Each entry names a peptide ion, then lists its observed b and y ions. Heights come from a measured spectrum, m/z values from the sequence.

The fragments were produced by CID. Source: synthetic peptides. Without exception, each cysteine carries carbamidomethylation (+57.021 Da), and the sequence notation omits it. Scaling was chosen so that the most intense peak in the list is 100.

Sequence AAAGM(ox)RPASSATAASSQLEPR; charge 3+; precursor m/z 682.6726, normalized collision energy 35
272.172	27	y2+
401.214	18	y3+
494.237	2	b11++
514.298	9	y4+
530.275	1	y10++
544.761	5	b12++
574.277	2	b6+
580.280	11	b13++
609.310	2	y12++
615.798	23	b14++
642.357	6	y5+
652.826	2	y13++
659.314	9	b15++
671.329	5	b7+
702.830	1	b16++
729.389	7	y6+
766.860	14	b17++
814.921	7	y16++
816.421	11	y7+
823.402	39	b18++
887.458	21	y8+
888.439	100	y17++
916.950	1	y18++
936.449	3	b20++
958.495	2	y9+

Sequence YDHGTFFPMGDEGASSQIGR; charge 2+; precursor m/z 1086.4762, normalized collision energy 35
416.156	6	b3+
473.283	2	y4+
510.241	2	y10++
538.752	8	y11++
560.315	2	y5+
574.226	5	b5+
647.347	5	y6+
652.799	3	y13++
718.384	2	y7+
721.294	13	b6+
726.333	1	y14++
775.406	19	y8+
806.822	2	b15++
850.391	17	y16++
868.362	47	b7+
878.902	2	y17++
904.448	24	y9+
947.431	49	y18++
965.415	1	b8+
1004.945	3	y19++
1019.475	3	y10+
1076.497	7	y11+
1096.456	3	b9+
1153.477	2	b10+
1207.537	4	y12+
1268.504	12	b11+
1304.590	100	y13+
1397.547	4	b12+
1451.658	36	y14+
1525.605	3	b14+
1598.727	12	y15+
1612.637	1	b15+
1699.669	5	b16+
1756.796	11	y17+
1940.812	2	b18+
1997.833	1	b19+

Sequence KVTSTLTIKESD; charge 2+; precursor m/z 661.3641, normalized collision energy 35
221.077	4	y2+
228.171	6	b2+
329.218	6	b3+
350.119	6	y3+
403.219	4	y7++
416.250	8	b4+
478.214	49	y4+
497.259	4	y9++
517.298	8	b5+
547.782	100	y10++
551.329	58	b10++
591.298	21	y5+
594.845	43	b11++
597.317	11	y11++
630.382	36	b6+
692.346	25	y6+
731.430	17	b7+
805.430	19	y7+
844.514	47	b8+
906.478	9	y8+
972.609	25	b9+
993.510	11	y9+
1094.558	53	y10+
1101.651	4	b10+
1193.626	23	y11+

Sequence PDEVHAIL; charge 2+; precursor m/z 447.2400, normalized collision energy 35
132.102	2	y1+
213.087	6	b2+
245.186	11	y2+
289.632	17	b5++
316.223	4	y3+
325.151	73	b6++
342.130	5	b3+
381.693	100	b7++
441.198	7	b4+
453.282	3	y4+
552.350	3	y5+
578.257	14	b5+
649.294	48	b6+
681.393	6	y6+
762.378	14	b7+
796.420	6	y7+

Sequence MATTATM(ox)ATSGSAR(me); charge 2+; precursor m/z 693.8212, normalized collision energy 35
260.172	1	y2+
347.204	3	y3+
404.225	12	y4+
405.180	5	b4+
456.216	2	y9++
476.217	5	b5+
491.257	11	y5+
542.259	7	y11++
577.265	6	b6+
592.305	20	y6+
628.301	5	y13++
663.342	100	y7+
724.300	3	b7+
795.338	4	b8+
810.377	10	y8+
896.385	6	b9+
911.425	30	y9+
982.462	6	y10+
983.417	7	b10+
1040.439	3	b11+
1083.510	4	y11+
1127.471	1	b12+
1184.558	1	y12+
1198.508	5	b13+

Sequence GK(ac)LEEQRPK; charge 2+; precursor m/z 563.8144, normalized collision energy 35
228.134	61	b2+
244.166	24	y2+
341.218	35	b3+
364.185	3	b6++
393.709	1	y6++
400.267	28	y3+
442.235	5	b7++
450.251	51	y7++
470.261	16	b4+
490.762	3	b8++
528.325	62	y4+
535.304	20	y8++
599.304	10	b5+
657.368	59	y5+
727.362	3	b6+
786.410	100	y6+
883.463	71	b7+
899.495	95	y7+
980.516	1	b8+

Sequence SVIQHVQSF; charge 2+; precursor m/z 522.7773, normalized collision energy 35
166.086	17	y1+
187.108	13	b2+
253.118	62	y2+
300.192	6	b3+
381.177	9	y3+
396.722	4	b7++
428.250	3	b4+
429.727	41	y7++
440.238	22	b8++
479.261	2	y8++
480.245	4	y4+
565.309	6	b5+
617.304	11	y5+
664.378	22	b6+
745.363	12	y6+
792.436	100	b7+
858.447	41	y7+
879.468	20	b8+

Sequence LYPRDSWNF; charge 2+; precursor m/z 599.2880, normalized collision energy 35
277.155	24	b2+
280.129	6	y2+
459.727	2	b7++
461.214	64	y7++
466.208	1	y3+
516.749	29	b8++
530.309	2	b4+
542.746	6	y8++
553.241	4	y4+
645.336	2	b5+
668.267	1	y5+
732.367	3	b6+
824.369	2	y6+
918.447	12	b7+
921.421	100	y7+
1032.490	4	b8+

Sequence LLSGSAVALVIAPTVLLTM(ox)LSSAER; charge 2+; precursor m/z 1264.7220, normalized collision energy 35
462.231	2	y4+
549.263	2	y5+
628.366	4	b7+
662.347	2	y6+
668.861	2	y12++
699.404	4	b8+
809.382	2	y7+
812.488	9	b9+
858.982	1	y16++
910.430	7	y8+
911.556	24	b10+
915.524	1	y17++
951.042	4	y18++
1000.577	2	y19++
1023.514	6	y9+
1024.640	19	b11+
1079.611	3	y21++
1095.677	29	b12+
1108.122	2	y22++
1136.598	9	y10+
1151.638	2	y23++
1208.180	2	y24++
1235.666	2	y11+
1293.778	1	b14+
1336.714	1	y12+
1392.846	3	b15+
1433.767	100	y13+
1504.804	69	y14+
1505.930	41	b16+
1617.888	48	y15+
1619.014	45	b17+
1716.956	13	y16+
1830.041	6	y17+
1901.078	6	y18+
1980.181	1	b20+

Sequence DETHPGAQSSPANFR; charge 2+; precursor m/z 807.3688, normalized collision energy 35
483.183	13	b4+
566.281	11	y11++
604.320	8	y5+
634.810	5	y12++
637.258	1	b6+
685.334	14	y13++
691.352	4	y6+
708.295	3	b7+
749.855	10	y14++
778.384	8	y7+
836.353	3	b8+
906.443	6	y8+
923.385	1	b9+
977.480	4	y9+
1010.417	2	b10+
1034.501	6	y10+
1131.554	100	y11+
1439.619	1	b14+

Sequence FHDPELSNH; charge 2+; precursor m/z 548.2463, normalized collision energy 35
156.077	1	y1+
235.622	1	y4++
270.120	5	y2+
285.135	94	b2+
357.152	5	y3+
400.162	74	b3+
406.183	1	y7++
413.690	2	b7++
470.236	20	y4+
470.712	6	b8++
474.712	31	y8++
497.214	2	b4+
599.278	2	y5+
626.257	6	b5+
696.331	100	y6+
739.341	9	b6+
811.358	80	y7+
940.416	7	b8+

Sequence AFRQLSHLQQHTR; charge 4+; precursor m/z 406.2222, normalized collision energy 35
175.119	7	y1+
207.116	11	y3++
219.113	5	b2+
252.140	5	b4++
276.167	39	y2+
307.167	32	y7+++
308.682	7	b5++
335.175	5	y5++
336.177	14	y8+++
352.198	16	b6++
361.202	7	b9+++
373.872	11	y9+++
375.214	7	b3+
391.717	55	y6++
413.226	20	y3+
420.727	20	b7++
449.574	18	b11+++
460.246	100	y7++
468.592	52	y11+++
477.269	16	b8++
483.257	7	b12+++
503.272	55	b4+
517.615	64	y12+++
541.284	45	y4+
560.305	7	y9++
605.328	27	b10++
616.357	16	b5+
669.343	14	y5+
703.389	14	b6+
782.427	7	y6+